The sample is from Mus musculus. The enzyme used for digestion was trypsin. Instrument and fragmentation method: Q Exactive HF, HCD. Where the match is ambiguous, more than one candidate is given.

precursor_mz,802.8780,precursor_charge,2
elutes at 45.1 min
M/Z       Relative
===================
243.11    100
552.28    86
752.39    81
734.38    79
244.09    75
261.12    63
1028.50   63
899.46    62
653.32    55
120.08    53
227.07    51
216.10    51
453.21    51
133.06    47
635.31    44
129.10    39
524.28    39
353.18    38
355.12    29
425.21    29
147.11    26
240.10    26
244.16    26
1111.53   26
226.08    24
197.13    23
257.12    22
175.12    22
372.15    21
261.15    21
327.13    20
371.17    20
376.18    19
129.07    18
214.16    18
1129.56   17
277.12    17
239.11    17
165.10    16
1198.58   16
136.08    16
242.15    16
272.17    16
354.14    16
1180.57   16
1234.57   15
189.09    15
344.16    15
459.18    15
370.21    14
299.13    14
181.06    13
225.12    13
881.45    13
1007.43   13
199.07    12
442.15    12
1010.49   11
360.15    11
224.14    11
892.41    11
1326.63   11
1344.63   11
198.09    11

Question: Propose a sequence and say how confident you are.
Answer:
1. LSDHVTVFETSQQN | 0.99

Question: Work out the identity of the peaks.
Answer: 120.08 (imm F), 133.06 (y1), 189.09 (internal TS), 198.09 (internal SQ-H2O), 216.10 (internal SQ), 243.11 (y2-H2O), 244.09 (y2-NH3), 257.12 (internal QQ), 261.12 (y2), 277.12 (internal FE), 344.16 (internal SQQ), 371.17 (y3-H2O), 372.15 (y3-NH3), 425.21 (a4), 453.21 (b4), 459.18 (y4-NH3), 524.28 (a5), 552.28 (b5), 635.31 (b6-H2O), 653.32 (b6), 734.38 (b7-H2O), 752.39 (b7), 881.45 (b8-H2O), 899.46 (b8), 1010.49 (b9-H2O), 1028.50 (b9), 1111.53 (b10-H2O), 1198.58 (b11-H2O), 1326.63 (b12-H2O), 1344.63 (b12)

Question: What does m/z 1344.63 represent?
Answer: At m/z 1344.63 the ion is b12, which denotes the first 12 residues (LSDHVTVFETSQ), charge 1+.

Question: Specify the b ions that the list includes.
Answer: b4, b5, b6, b7, b8, b9 and b12.

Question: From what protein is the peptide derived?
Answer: Trafficking protein particle complex 8 (Trappc8, A0A286YCX6), residues 1413 to 1426.

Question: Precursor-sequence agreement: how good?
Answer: Calc. m/z 802.8812, error -4.0 ppm.